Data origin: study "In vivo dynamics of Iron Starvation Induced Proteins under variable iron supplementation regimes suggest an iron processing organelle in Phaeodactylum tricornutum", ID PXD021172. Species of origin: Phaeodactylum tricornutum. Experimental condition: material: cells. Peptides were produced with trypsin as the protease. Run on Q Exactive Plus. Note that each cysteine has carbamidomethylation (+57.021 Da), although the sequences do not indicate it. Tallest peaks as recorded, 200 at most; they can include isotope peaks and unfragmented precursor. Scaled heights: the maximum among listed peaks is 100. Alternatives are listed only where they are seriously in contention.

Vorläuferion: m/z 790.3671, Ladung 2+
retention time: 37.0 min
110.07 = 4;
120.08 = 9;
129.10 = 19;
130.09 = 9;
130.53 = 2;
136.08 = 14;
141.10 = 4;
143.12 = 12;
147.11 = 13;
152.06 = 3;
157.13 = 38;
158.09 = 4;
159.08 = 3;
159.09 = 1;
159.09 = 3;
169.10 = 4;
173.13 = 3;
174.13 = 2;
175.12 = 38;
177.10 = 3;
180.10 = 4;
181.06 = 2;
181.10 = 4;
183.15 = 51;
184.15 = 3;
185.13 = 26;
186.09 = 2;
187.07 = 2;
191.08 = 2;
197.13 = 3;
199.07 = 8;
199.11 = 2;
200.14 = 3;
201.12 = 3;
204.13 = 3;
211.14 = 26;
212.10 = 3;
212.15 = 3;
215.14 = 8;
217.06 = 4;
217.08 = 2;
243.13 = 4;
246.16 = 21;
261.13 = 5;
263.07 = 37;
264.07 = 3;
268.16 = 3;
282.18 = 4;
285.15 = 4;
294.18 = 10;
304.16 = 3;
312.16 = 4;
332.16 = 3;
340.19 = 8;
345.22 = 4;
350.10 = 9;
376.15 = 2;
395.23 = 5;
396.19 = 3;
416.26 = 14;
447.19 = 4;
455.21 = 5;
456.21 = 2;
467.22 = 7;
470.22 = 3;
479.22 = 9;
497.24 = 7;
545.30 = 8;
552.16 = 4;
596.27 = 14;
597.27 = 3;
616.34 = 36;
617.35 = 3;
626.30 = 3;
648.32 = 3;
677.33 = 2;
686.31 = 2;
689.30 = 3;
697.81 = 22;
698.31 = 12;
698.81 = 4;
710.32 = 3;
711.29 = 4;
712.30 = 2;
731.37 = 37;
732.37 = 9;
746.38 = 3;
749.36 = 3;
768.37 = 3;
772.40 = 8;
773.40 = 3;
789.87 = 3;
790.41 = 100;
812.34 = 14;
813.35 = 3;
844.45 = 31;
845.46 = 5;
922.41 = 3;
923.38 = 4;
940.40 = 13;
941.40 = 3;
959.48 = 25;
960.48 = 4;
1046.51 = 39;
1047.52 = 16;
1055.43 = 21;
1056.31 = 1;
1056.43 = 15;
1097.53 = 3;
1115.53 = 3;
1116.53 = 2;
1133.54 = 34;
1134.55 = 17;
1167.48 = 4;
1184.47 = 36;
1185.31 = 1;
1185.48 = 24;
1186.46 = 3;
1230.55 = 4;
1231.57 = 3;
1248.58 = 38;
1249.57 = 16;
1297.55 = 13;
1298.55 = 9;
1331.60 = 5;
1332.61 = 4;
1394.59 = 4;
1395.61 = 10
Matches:
1. ALM[Oxidation]DSSDLDAEAVAR: 99%
Backbone bonds with an ion: 13 of 14; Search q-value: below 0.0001; From protein: Uncharacterized protein (PHATR_21135, B5Y3Y0)
Peak annotations: a2+ 157.13; y1-NH3+ 158.09; int. DA-CO 159.08; y1+ 175.12; b2+ 185.13; int. DA 187.07; y2+ 246.16; int. LM[Oxidation] 261.13; int. M[Oxidation]D 263.07; int. M[Oxidation]D isotope 264.07; b3-CH4SO+ 268.16; b3+ 332.16; y3+ 345.22; int. M[Oxidation]DS 350.10; int. LM[Oxidation]D 376.15; y4+ 416.26; b4+ 447.19; y5+ 545.30; y6+ 616.34; y6+ isotope 617.35; y13-H2O++ 689.30; y7+ 731.37; y7+ isotope 732.37; y8+ 844.45; y8+ isotope 845.46; y9+ 959.48; y9+ isotope 960.48; y10+ 1046.51; y10+ isotope 1047.52; y11-H2O+ 1115.53; y11-H2O+ isotope 1116.53; y11+ 1133.54; y11+ isotope 1134.55; y12-H2O+ 1230.55; y12-H2O+ isotope 1231.57; y12+ 1248.58; y12+ isotope 1249.57; y13+ 1395.61